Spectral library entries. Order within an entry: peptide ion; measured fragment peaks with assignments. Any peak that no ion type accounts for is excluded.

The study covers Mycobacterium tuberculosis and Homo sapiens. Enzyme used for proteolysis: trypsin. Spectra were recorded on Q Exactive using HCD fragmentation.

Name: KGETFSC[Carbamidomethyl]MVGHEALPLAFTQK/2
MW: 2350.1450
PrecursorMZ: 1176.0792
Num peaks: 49
101.071 10 Imm-Q
110.071 24 Imm-H
120.081 18 Imm-F
129.102 30 y1-H2O
130.086 7 y1-NH3
147.112 16 y1
183.149 18 internal LP-CO
211.143 19 internal LP
230.113 20 internal TQ
257.160 22 y2-H2O
258.144 35 y2-NH3
275.170 16 y2
282.180 35 internal ALP
315.165 10 b3
376.218 52 y3
395.166 7 internal GHEA
398.202 8 b4-H2O
429.251 10 internal PLAF
505.276 11 y4-H2O
523.286 38 y4
530.295 9 internal PLAFT
563.281 10 b5
594.324 38 y5
617.770 9 b11(2+)
650.315 7 b6
658.358 7 internal PLAFTQ
682.289 19 b12(2+)
717.808 41 b13(2+)
774.350 28 b14(2+)
786.447 10 y7-H2O
804.459 100 y7
822.877 11 b15(2+)
879.422 10 b16(2+)
914.934 11 b17(2+)
917.548 13 y8
941.379 16 b8
988.580 10 y9
1040.449 20 b9
1097.462 13 b10
1117.619 11 y10
1167.073 10 prec-H2O(2+)
1167.575 16 prec-H2O(2+) isotope
1234.530 14 b11
1254.668 7 y11
1311.699 20 y12
1363.580 14 b12
1434.616 19 b13
1519.707 9 a14
1547.692 39 b14
Reliability: 99%